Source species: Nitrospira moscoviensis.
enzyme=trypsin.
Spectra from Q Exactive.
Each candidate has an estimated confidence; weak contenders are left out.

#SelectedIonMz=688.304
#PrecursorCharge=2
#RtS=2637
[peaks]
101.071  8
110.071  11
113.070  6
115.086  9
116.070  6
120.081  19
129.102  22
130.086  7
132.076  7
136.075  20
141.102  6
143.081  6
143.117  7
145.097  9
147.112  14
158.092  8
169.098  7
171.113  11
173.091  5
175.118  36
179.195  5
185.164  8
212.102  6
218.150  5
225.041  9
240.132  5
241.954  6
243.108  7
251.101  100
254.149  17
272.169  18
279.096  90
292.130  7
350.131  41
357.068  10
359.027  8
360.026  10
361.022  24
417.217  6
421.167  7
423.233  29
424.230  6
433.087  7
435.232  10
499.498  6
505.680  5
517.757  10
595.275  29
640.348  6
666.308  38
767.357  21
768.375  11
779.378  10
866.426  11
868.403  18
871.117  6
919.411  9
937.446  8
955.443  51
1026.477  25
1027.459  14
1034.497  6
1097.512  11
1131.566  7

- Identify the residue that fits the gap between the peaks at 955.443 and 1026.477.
  The match is alanine (A): gap 71.034, residue mass 71.037.

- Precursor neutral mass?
  Neutral mass = 2 × (m/z − 1.00728) = 1374.593 Da.

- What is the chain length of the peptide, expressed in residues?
  13 residues.

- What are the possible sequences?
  {"DYAASTTAGDFTR": "firm"}

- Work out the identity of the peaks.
  251.101 a2+, 279.096 b2+, 955.443 y9+, 350.131 b3+, 666.308 y6+, 175.118 y1+, 423.233 y3+, 595.275 y5+, 1026.477 y10+, 767.357 y7+, 136.075 Y immonium, 120.081 F immonium, 868.403 y8+, 1097.512 y11+, 115.086 int(AA-CO), 145.097 int(TA-CO), 937.446 y9-H2O+, 158.092 y1-NH3+, 421.167 b4+, 143.081 int(AA), 173.091 int(TA)

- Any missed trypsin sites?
  No missed cleavages.

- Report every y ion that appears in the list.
  y1, y3, y5, y6, y7, y8, y9, y10 and y11.

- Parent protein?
  Lipoprotein (NITMOv2_3178, A0A0K2GG27), residues 90 to 102.

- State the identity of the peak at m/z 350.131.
  That's b3+ at m/z 350.131, in other words the first 3 residues (DYA), charge 1+.